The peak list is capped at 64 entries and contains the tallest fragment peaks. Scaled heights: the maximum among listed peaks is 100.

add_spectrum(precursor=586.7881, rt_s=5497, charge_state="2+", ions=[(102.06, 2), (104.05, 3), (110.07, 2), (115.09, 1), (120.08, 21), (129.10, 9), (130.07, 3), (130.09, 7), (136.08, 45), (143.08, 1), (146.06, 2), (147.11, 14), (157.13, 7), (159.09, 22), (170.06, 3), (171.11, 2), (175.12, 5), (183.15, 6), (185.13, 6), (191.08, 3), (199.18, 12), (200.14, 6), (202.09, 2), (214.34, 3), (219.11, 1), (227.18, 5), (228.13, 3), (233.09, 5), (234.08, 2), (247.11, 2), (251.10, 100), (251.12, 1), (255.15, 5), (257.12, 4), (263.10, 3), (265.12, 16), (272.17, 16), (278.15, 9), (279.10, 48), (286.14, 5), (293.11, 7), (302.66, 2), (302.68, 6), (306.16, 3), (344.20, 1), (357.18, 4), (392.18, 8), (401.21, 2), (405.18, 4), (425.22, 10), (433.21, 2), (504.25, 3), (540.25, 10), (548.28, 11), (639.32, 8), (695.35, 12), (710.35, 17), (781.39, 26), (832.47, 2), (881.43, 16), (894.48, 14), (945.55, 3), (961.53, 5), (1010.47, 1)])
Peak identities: 147.11 -> y1 +K, 278.15 -> y2 +M, 425.22 -> y3 +F, 540.25 -> y4 +D, 639.32 -> y5 +V, 710.35 -> y6 +A, 781.39 -> y7 +A, 894.48 -> y8 +L, 279.10 -> b2 +DY, 392.18 -> b3 +L, 129.10 -> y1-H2O, 130.09 -> y1-NH3, 251.10 -> a2, 115.09 -> internal-AA-CO, 143.08 -> internal-AA, 157.13 -> internal-LA-CO, 171.11 -> internal-AV, 185.13 -> internal-LA, 263.10 -> internal-DF, 286.14 -> internal-AVD, 357.18 -> internal-AAVD, 433.21 -> internal-AVDF, 104.05 -> imm M, 120.08 -> imm F, 136.08 -> imm Y
What it could be: {"DYLAAVDFMK": "near certain, 99%"}
Chemical formula: C54H81N11O16S | Error: +2.8 ppm | Intensity explained: 65% | Backbone bonds with an ion: 8 of 9 | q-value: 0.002 | Observed mass: 1171.562 Da | Residues the ladder does not order: D1-Y2

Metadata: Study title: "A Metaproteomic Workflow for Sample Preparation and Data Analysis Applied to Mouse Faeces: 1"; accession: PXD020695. Sample details: organism: mouse gut metagenome; material: faeces. Enzymatic digestion was performed using trypsin. These are HCD spectra acquired on Q Exactive HF.